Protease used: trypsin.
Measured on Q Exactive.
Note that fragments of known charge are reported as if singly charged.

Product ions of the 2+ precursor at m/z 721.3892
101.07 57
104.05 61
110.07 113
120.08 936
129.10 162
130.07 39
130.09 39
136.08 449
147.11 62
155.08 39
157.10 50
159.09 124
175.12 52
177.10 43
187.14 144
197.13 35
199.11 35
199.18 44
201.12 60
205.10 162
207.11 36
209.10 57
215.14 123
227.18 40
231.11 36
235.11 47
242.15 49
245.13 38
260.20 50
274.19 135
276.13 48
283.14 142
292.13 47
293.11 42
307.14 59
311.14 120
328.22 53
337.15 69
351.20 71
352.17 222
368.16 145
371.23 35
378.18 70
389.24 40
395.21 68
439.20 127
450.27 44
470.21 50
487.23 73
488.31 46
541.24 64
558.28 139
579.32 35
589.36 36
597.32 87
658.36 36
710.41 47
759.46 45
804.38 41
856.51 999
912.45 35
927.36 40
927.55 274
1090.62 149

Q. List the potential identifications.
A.
- FGFYAPGLTVELK	confident

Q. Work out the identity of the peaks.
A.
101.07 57 n/a
104.05 61 n/a
110.07 113 n/a
120.08 936 imm. F
129.10 162 y1-H2O+
130.07 39 n/a
130.09 39 y1-NH3+
136.08 449 imm. Y
147.11 62 y1+
155.08 39 internal PG
157.10 50 n/a
159.09 124 n/a
175.12 52 n/a
177.10 43 a2+
187.14 144 internal LT-CO
197.13 35 internal LT-H2O
199.11 35 n/a
199.18 44 n/a
201.12 60 internal TV
205.10 162 b2+
207.11 36 internal YA-CO
209.10 57 n/a
215.14 123 internal LT
227.18 40 n/a
231.11 36 n/a
235.11 47 internal YA
242.15 49 n/a
245.13 38 n/a
260.20 50 y2+
274.19 135 n/a
276.13 48 n/a
283.14 142 internal FY-CO
292.13 47 n/a
293.11 42 n/a
307.14 59 n/a
311.14 120 internal FY
328.22 53 n/a
337.15 69 n/a
351.20 71 n/a
352.17 222 b3+
368.16 145 internal GFY
371.23 35 y3-H2O+
378.18 70 n/a
389.24 40 y3+
395.21 68 n/a
439.20 127 internal GFYA
450.27 44 n/a
470.21 50 n/a
487.23 73 n/a
488.31 46 y4+
541.24 64 n/a
558.28 139 n/a
579.32 35 n/a
589.36 36 y5+
597.32 87 internal PGLTVE
658.36 36 n/a
710.41 47 n/a
759.46 45 y7+
804.38 41 n/a
856.51 999 y8+
912.45 35 n/a
927.36 40 n/a
927.55 274 y9+
1090.62 149 y10+